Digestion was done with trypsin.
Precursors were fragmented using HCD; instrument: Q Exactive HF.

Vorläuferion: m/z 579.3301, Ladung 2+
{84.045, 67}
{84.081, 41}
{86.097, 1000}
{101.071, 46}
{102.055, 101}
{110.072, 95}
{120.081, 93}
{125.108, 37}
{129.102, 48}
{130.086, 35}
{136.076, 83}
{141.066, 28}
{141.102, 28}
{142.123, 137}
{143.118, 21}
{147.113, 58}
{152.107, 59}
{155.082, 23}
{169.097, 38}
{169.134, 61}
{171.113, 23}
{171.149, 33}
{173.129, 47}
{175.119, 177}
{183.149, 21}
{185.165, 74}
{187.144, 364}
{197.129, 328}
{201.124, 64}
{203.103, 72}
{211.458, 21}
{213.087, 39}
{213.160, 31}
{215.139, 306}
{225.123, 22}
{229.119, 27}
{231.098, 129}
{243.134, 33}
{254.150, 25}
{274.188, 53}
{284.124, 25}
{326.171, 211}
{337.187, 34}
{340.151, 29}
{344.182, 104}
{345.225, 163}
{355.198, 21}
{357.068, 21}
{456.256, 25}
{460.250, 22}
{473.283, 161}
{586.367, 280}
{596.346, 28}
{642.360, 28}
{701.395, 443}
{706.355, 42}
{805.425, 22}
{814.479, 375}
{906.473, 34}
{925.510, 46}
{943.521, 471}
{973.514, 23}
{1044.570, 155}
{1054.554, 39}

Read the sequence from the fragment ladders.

Neutral precursor mass: 1156.646 Da, from m/z 579.3301 at charge 2+.

The y ladder begins at 19.018 (water plus a proton) and is read from the C-terminus:
y1 175.119: +156.101 = R
y2 274.188: +99.069 = V
y3 345.225: +71.037 = A
y4 473.283: +128.058 = Q
y5 586.367: +113.084 = L/I
y6 701.395: +115.028 = perhaps D
y7 814.479: +113.084 = L/I
y8 943.521: +129.042 = E
y9 1044.570: +101.049 = T
Remainder from the last y ion to MH+: 113.08 = L/I

b ions, from the N-terminus, starting at a proton (1.007):
b2 215.139: +214.132 = a gap that could be L/I + T
b3 344.182: +129.043 = E

What the steps support is LTEL[gap 115.028]LQAVR; they leave the rest open. Each L may be isoleucine.

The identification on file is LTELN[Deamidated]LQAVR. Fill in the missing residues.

N[Deamidated] accounts for the 115.028 gap (calc. 115.027).
Its calculated mass is 1156.645 Da, and the precursor gives 1156.646.

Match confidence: 99%
Peak labels:
175.119 → y1
274.188 → y2
345.225 → y3
473.283 → y4
586.367 → y5
701.395 → y6
814.479 → y7
943.521 → y8
1044.570 → y9
215.139 → b2
344.182 → b3
456.256 → y4-NH3
925.510 → y8-H2O
197.129 → b2-H2O
326.171 → b3-H2O
187.144 → a2
143.118 → int(AV-CO)
171.113 → int(AV)
201.124 → int(LN[Deamidated]-CO)
203.103 → int(TE-CO)
213.087 → int(TE-H2O)
225.123 → int(EL-H2O)
229.119 → int(LN[Deamidated])
231.098 → int(TE)
243.134 → int(EL)
84.045 → E-H2O immonium
86.097 → L/I immonium
101.071 → Q immonium
102.055 → E immonium